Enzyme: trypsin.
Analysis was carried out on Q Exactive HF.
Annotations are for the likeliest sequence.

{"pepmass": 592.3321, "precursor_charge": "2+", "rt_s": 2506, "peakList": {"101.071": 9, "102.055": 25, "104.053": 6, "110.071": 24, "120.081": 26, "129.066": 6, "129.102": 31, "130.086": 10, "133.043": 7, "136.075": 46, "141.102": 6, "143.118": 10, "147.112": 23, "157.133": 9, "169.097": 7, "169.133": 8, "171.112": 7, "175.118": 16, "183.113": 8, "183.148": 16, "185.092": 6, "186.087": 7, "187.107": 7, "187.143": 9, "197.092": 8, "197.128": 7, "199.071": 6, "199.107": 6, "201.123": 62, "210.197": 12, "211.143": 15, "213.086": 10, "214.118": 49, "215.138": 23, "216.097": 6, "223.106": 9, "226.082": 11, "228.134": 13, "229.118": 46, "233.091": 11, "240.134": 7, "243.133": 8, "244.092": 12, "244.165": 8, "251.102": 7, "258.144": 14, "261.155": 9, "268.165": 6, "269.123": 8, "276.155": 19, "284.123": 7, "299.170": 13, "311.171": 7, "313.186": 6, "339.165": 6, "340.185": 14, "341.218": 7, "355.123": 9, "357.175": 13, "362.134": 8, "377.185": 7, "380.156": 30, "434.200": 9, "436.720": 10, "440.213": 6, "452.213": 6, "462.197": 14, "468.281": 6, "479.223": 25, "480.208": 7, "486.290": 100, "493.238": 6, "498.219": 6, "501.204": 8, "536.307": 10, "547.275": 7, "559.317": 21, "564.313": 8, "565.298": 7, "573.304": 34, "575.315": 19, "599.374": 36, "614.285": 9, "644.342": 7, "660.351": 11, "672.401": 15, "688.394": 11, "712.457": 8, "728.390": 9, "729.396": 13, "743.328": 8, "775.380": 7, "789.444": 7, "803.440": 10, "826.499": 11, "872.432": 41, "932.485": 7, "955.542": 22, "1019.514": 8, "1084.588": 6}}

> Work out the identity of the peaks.
m/z 102.055: imm. E
m/z 129.102: y1-18
m/z 130.086: y1-17
m/z 147.112: y1
m/z 201.123: a2
m/z 229.118: b2
m/z 258.144: y2-18
m/z 276.155: y2
m/z 339.165: internal ENI-18
m/z 340.185: internal PIE
m/z 341.218: internal NIL
m/z 357.175: internal ENI
m/z 468.281: y4-18
m/z 486.290: y4
m/z 599.374: y5
m/z 712.457: y6
m/z 826.499: y7
m/z 955.542: y8
m/z 1084.588: y9

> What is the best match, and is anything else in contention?
VEENILPIEK, probability 99%